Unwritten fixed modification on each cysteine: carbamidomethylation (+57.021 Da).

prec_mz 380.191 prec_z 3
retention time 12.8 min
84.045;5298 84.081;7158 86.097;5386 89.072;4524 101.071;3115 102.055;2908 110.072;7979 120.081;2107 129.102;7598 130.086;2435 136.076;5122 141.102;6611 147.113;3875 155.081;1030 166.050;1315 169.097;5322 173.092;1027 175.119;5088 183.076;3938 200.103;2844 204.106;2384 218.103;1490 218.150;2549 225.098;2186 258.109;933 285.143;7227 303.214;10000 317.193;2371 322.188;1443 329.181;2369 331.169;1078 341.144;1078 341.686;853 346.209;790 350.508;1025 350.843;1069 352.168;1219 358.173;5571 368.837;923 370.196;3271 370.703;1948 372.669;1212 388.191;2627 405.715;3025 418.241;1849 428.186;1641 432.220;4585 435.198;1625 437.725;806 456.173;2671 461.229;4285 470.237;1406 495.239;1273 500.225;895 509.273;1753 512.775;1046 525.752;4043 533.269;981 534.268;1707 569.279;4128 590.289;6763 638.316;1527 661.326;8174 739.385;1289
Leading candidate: AQEAGVHEAAR
Posterior probability: 99%
Other contenders: none close
Chemical formula: C46H75N17O17 | Explained intensity: 28% | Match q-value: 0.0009 | Precursor neutral mass: 1137.551 Da | Order not fixed by the main ion series: V6-E8
Peak identities:
84.045,immonium E-H2O
101.071,immonium Q
102.055,immonium E
110.072,immonium H
175.119,y(1)
183.076,b(2)-NH3
200.103,b(2)
258.109,internal EAG
317.193,y(3)
341.686,y(6)++
370.196,y(7)++
405.715,y(8)++
461.229,y(9)-H2O++
470.237,y(9)++
525.752,y(10)-NH3++
534.268,y(10)++
739.385,y(7)

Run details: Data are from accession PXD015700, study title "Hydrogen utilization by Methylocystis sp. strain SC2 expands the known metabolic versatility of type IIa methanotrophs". Sample source (organism): Methylocystis hydrogenophila. Sample details: strain: SC2; material: cells. Cleavage enzyme: trypsin. Acquisition was done on Q Exactive.